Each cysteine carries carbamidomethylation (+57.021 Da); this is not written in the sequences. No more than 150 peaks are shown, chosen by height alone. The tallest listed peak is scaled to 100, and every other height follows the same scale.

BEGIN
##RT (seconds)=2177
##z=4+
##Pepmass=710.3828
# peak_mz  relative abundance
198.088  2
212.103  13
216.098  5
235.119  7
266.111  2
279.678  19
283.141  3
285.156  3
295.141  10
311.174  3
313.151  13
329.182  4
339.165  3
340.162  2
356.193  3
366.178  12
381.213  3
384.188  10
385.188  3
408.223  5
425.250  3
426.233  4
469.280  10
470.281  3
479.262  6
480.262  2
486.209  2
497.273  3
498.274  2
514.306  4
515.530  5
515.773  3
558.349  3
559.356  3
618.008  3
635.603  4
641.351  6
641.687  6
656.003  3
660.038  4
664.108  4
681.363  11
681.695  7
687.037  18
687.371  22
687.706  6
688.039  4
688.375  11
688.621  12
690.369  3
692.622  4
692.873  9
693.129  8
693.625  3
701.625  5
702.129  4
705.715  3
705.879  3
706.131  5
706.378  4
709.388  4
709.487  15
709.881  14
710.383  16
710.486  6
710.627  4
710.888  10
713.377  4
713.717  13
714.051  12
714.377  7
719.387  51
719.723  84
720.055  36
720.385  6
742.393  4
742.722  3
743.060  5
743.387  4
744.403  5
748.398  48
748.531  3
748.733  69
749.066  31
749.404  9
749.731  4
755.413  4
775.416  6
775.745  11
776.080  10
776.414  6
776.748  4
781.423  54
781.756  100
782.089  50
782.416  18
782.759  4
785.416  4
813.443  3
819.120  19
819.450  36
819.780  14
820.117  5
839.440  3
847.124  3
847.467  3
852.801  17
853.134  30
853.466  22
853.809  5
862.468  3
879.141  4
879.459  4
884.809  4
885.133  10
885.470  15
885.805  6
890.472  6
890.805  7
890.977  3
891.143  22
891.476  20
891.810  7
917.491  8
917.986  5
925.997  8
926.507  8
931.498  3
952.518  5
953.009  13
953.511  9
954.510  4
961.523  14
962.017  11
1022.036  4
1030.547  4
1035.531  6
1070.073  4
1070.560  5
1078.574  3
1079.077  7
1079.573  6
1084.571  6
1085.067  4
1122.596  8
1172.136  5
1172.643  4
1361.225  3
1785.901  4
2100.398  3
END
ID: APNTIVSPHAAGGRPQGAEGLIADNLRR (confidence 90%)
Modified residues: none
Formula: C120H200N42O38
Error: +0.4 ppm
Intensity explained: 67%
Bonds covered: 12 of 27
Protein match: D-isomer specific 2-hydroxyacid dehydrogenase NAD-binding domain-containing protein (FUG_LOCUS477726, A0A4E9EI53)
Protein's organism: Gibberella zeae
Precursor neutral mass: 2837.502 Da
Fragment matches: b3-NH3 = 266.111, y4²⁺ = 279.678, b3 = 283.141, internal-PNT-H2O = 295.141, internal-NTI-H2O = 311.174, internal-PNT = 313.151, internal-NTI = 329.182, a4 = 356.193, b4-H2O = 366.178, b4 = 384.188, b4 iso1 = 385.188, internal-PNTI = 426.233, a5 = 469.280, a5 iso1 = 470.281, b5-H2O = 479.262, b5-H2O iso1 = 480.262, b5 = 497.273, y9²⁺ = 514.306, y4 = 558.349, y19³⁺ = 641.351, y19³⁺ iso1 = 641.687, y20³⁺ = 687.037, y20³⁺ iso1 = 687.371, y20³⁺ iso2 = 687.706, y20³⁺ iso3 = 688.039, y27⁴⁺ = 692.622, y27⁴⁺ iso1 = 692.873, y27⁴⁺ iso2 = 693.129, precursor-H2O⁴⁺ = 705.879, precursor-NH3⁴⁺ = 706.131, precursor-NH3⁴⁺ iso1 = 706.378, precursor⁴⁺ = 710.383, precursor⁴⁺ iso1 = 710.627, y21³⁺ = 719.387, y21³⁺ iso1 = 719.723, y21³⁺ iso2 = 720.055, y21³⁺ iso3 = 720.385, y22³⁺ = 748.398, y22³⁺ iso1 = 748.733, y22³⁺ iso2 = 749.066, y22³⁺ iso3 = 749.404, y14²⁺ = 755.413, y23³⁺ = 781.423, y23³⁺ iso1 = 781.756, y23³⁺ iso2 = 782.089, y23³⁺ iso3 = 782.416, y24³⁺ = 819.120, y24³⁺ iso1 = 819.450, y24³⁺ iso2 = 819.780, y24³⁺ iso3 = 820.117, y25³⁺ = 852.801, y25³⁺ iso1 = 853.134, y25³⁺ iso2 = 853.466, b9 = 917.491, y18²⁺ = 925.997, y19-H2O²⁺ = 952.518, y19-NH3²⁺ = 953.009, y19-NH3²⁺ iso1 = 953.511, y19²⁺ = 961.523, y19²⁺ iso1 = 962.017, y21-NH3²⁺ = 1070.073, y21²⁺ = 1078.574, y21²⁺ iso1 = 1079.077, y21²⁺ iso2 = 1079.573

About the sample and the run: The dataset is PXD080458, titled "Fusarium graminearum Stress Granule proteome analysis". Sample: Fusarium graminearum. Peptides were generated by digestion with trypsin. Instrument of acquisition: Q Exactive.